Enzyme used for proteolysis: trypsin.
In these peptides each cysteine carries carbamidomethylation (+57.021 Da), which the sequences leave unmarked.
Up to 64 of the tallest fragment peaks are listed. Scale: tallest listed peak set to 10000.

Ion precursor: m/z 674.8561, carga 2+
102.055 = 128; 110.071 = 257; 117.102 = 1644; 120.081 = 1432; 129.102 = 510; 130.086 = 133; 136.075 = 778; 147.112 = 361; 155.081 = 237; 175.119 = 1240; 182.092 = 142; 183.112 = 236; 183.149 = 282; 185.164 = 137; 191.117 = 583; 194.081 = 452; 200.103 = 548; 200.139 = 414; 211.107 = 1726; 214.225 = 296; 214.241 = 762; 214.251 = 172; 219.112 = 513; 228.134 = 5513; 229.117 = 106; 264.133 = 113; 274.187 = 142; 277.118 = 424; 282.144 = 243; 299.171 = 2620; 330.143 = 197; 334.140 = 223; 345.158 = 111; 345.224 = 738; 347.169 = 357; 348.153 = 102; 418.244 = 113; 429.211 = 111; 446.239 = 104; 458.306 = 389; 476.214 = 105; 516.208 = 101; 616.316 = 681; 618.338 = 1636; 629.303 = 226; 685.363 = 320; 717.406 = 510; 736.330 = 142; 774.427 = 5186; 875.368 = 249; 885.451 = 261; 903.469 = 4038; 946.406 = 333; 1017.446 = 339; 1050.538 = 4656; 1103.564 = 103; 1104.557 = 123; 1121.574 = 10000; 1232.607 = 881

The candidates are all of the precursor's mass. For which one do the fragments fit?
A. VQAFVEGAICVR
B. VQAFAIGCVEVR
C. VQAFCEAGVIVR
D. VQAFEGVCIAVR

It is D, VQAFEGVCIAVR. Matches among the b and y ions: 9 for A, 8 for B, 8 for C and 13 for D.

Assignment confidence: 99%
Ion assignments:
* 175.119 = y_1
* 274.187 = y_2
* 345.224 = y_3
* 458.306 = y_4
* 618.338 = y_5
* 717.406 = y_6
* 774.427 = y_7
* 903.469 = y_8
* 1050.538 = y_9
* 1121.574 = y_10
* 228.134 = b_2
* 299.171 = b_3
* 446.239 = b_4
* 885.451 = y_8-H2O
* 1103.564 = y_10-H2O
* 1104.557 = y_10-NH3
* 1232.607 = y_11-NH3
* 616.316 = y_11-H2O^2
* 211.107 = b_2-NH3
* 282.144 = b_3-NH3
* 429.211 = b_4-NH3
* 200.139 = a_2
* 418.244 = a_4
* 191.117 = internal AF-CO
* 200.103 = internal QA
* 219.112 = internal AF
* 277.118 = internal FE
* 330.143 = internal AFE-H2O
* 334.140 = internal FEG
* 345.158 = internal CIA
* 347.169 = internal QAF
* 348.153 = internal AFE
* 476.214 = internal QAFE
* 102.055 = imm E
* 120.081 = imm F